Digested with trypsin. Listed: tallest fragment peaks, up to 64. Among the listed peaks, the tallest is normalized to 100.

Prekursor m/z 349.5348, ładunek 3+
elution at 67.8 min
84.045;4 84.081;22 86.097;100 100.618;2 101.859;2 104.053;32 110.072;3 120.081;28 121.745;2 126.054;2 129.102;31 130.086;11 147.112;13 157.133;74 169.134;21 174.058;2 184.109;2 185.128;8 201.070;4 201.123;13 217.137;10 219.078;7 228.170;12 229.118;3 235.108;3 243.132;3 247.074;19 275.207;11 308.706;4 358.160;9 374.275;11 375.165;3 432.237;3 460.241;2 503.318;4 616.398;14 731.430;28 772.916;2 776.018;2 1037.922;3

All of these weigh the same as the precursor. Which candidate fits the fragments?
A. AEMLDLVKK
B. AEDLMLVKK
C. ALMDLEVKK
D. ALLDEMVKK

Option C.

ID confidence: 99%
Fragment ions: 86.097 immonium L/I; 157.133 a2; 104.053 immonium M; 129.102 y1-18; 731.430 y6; 84.081 immonium K-17; 247.074 internal-MD; 616.398 y5; 201.123 internal-DL-28; 147.112 y1; 228.170 internal-VK; 275.207 y2; 374.275 y3; 130.086 y1-17; 358.160 internal-DLE; 185.128 b2; 219.078 internal-MD-28; 308.706 y5^2; 84.045 immonium E-18; 503.318 y4; 229.118 internal-DL; 243.132 internal-LE